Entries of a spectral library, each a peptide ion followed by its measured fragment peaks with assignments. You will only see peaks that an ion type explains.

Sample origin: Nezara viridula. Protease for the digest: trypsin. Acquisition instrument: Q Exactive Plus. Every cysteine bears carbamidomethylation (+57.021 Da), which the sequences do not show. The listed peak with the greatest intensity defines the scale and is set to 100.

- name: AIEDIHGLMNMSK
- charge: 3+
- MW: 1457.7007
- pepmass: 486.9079
104.053 (int. 6) [imm. M]  110.071 (int. 26) [imm. H]  129.102 (int. 11) [y1-H2O]  130.086 (int. 7) [y1-NH3]  143.118 (int. 4) [internal GL-CO]  147.113 (int. 11) [y1]
157.133 (int. 100) [a2]  171.112 (int. 4) [internal GL]  185.128 (int. 16) [b2]  215.139 (int. 3) [internal IE-CO]  216.134 (int. 3) [y2-H2O]  217.082 (int. 2) [internal ED-CO]
217.137 (int. 18) [internal LM-CO]  223.155 (int. 2) [internal IH-CO]  227.066 (int. 2) [internal ED-H2O]  234.144 (int. 14) [y2]  243.134 (int. 3) [internal IE]  245.077 (int. 9) [internal ED]
245.131 (int. 12) [internal LM]  246.089 (int. 2) [internal MN]  251.150 (int. 7) [internal IH]  308.169 (int. 2) [internal IHG]  358.162 (int. 4) [internal IED]  365.184 (int. 4) [y3]
450.210 (int. 2) [y8-H2O 2+]  459.220 (int. 33) [y8 2+]  479.227 (int. 4) [y4]  495.220 (int. 7) [internal EDIH]  515.761 (int. 14) [y9 2+]  610.270 (int. 7) [y5]
628.792 (int. 22) [y11-H2O 2+]  637.796 (int. 23) [y11 2+]  694.333 (int. 4) [y12 2+]  723.354 (int. 4) [y6]  780.371 (int. 33) [y7]  917.427 (int. 11) [y8]
END
Confidence: 0.99

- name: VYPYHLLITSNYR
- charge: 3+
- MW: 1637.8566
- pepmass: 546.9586
136.076 (int. 100) [imm. Y]  175.119 (int. 14) [y1]  235.144 (int. 63) [a2]  263.138 (int. 10) [b2]  398.181 (int. 24) [internal PYH]  414.213 (int. 13) [internal YHL]
511.265 (int. 22) [internal PYHL]  539.260 (int. 13) [y4]  558.812 (int. 26) [y9 2+]  624.351 (int. 12) [internal PYHLL]  640.304 (int. 26) [y5]  688.869 (int. 14) [y11 2+]
753.388 (int. 31) [y6]  866.472 (int. 38) [y7]  979.557 (int. 23) [y8]  1116.616 (int. 3) [y9]
END
Confidence: 0.99

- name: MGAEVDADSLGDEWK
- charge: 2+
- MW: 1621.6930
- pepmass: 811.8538
129.066 (int. 9) [internal GA]  129.102 (int. 4) [y1-H2O]  130.086 (int. 5) [y1-NH3]  147.113 (int. 9) [y1]  159.092 (int. 6) [imm. W]  161.074 (int. 3) [a2]
173.091 (int. 4) [internal AE-CO]  183.113 (int. 1) [internal SL-H2O]  189.069 (int. 35) [b2]  201.087 (int. 17) [internal AE]  201.124 (int. 5) [internal SL]  229.118 (int. 5) [internal EV]
232.111 (int. 2) [a3]  258.108 (int. 23) [internal GAE]  260.106 (int. 47) [b3]  300.154 (int. 5) [internal AEV]  302.098 (int. 1) [internal DAD]  333.193 (int. 19) [y2]
357.176 (int. 13) [internal GAEV]  361.153 (int. 14) [a4]  371.139 (int. 6) [b4-H2O]  389.148 (int. 41) [b4]  415.180 (int. 3) [internal AEVD]  444.228 (int. 7) [y3-H2O]
460.222 (int. 12) [a5]  462.235 (int. 7) [y3]  488.221 (int. 10) [b5]  577.259 (int. 6) [y4]  585.237 (int. 3) [b6-H2O]  603.243 (int. 6) [b6]
634.283 (int. 23) [y5]  674.272 (int. 1) [b7]  747.364 (int. 10) [y6]  789.301 (int. 1) [b8]  802.849 (int. 2) [parent-H2O 2+]  816.393 (int. 1) [y7-H2O]
834.398 (int. 31) [y7]  949.422 (int. 27) [y8]  1020.463 (int. 36) [y9]  1117.480 (int. 3) [y10-H2O]  1118.466 (int. 3) [y10-NH3]  1135.489 (int. 100) [y10]
1216.547 (int. 2) [y11-H2O]  1234.558 (int. 49) [y11]  1345.585 (int. 4) [y12-H2O]  1363.606 (int. 17) [y12]  1434.642 (int. 6) [y13]  1491.653 (int. 10) [y14]
END
Confidence: 0.99

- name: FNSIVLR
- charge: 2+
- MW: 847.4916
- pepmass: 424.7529
72.081 (int. 32) [imm. V]  86.097 (int. 20) [imm. L/I]  87.055 (int. 1) [imm. N]  120.081 (int. 100) [imm. F]  158.092 (int. 1) [y1-NH3]  173.128 (int. 4) [internal SI-CO]
175.119 (int. 15) [y1]  185.165 (int. 3) [internal IV-CO]  201.123 (int. 15) [internal SI]  202.082 (int. 1) [internal NS]  213.159 (int. 3) [internal IV]  234.123 (int. 4) [a2]
245.091 (int. 14) [b2-NH3]  262.118 (int. 16) [b2]  271.176 (int. 4) [y2-NH3]  288.203 (int. 9) [y2]  300.190 (int. 2) [internal SIV]  331.139 (int. 5) [b3-H2O]
332.126 (int. 3) [b3-NH3]  342.214 (int. 2) [y6-H2O 2+]  349.151 (int. 3) [b3]  370.245 (int. 2) [y3-NH3]  387.270 (int. 34) [y3]  415.747 (int. 1) [parent-H2O 2+]
500.355 (int. 11) [y4]  569.375 (int. 3) [y5-H2O]  587.386 (int. 45) [y5]  683.417 (int. 3) [y6-H2O]  684.409 (int. 7) [y6-NH3]  701.428 (int. 16) [y6]
END
Confidence: 0.99